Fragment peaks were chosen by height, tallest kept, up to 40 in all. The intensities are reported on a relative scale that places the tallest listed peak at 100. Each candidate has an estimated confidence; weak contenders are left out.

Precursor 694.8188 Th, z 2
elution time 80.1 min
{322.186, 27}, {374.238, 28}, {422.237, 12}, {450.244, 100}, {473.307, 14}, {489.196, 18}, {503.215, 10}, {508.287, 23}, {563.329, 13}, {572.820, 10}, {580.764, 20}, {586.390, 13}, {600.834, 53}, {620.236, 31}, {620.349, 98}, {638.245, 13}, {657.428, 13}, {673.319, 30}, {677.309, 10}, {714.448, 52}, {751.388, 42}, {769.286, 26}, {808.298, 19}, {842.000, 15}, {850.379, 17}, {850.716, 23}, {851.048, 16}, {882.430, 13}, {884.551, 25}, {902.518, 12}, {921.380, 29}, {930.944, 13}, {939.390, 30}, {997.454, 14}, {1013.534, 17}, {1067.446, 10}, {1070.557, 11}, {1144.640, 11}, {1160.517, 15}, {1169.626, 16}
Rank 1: EVYDMMGIQFR (99%)
Chemical formula: C61H93N15O18S2
Monoisotopic mass: 1387.6264 Da
Matched intensity: 54%
Bond coverage: 8 of 10
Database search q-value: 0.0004
Observed mass: 1387.623 Da
Peaks accounted for:
{322.186, 27} y2, {374.238, 28} unassigned, {422.237, 12} unassigned, {450.244, 100} y3, {473.307, 14} unassigned, {489.196, 18} b4-H2O, {503.215, 10} unassigned, {508.287, 23} unassigned, {563.329, 13} y4, {572.820, 10} unassigned, {580.764, 20} y9²⁺, {586.390, 13} unassigned, {600.834, 53} unassigned, {620.236, 31} b5-H2O, {620.349, 98} y5, {638.245, 13} b5, {657.428, 13} unassigned, {673.319, 30} unassigned, {677.309, 10} unassigned, {714.448, 52} unassigned, {751.388, 42} y6, {769.286, 26} b6, {808.298, 19} b7-H2O, {842.000, 15} unassigned, {850.379, 17} unassigned, {850.716, 23} unassigned, {851.048, 16} unassigned, {882.430, 13} y7, {884.551, 25} unassigned, {902.518, 12} unassigned, {921.380, 29} b8-H2O, {930.944, 13} unassigned, {939.390, 30} b8, {997.454, 14} y8, {1013.534, 17} unassigned, {1067.446, 10} b9, {1070.557, 11} unassigned, {1144.640, 11} unassigned, {1160.517, 15} y9, {1169.626, 16} unassigned

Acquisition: Proteolysis: trypsin. The mass spectrometer used was LTQ Orbitrap Velos, with CID as the fragmentation method.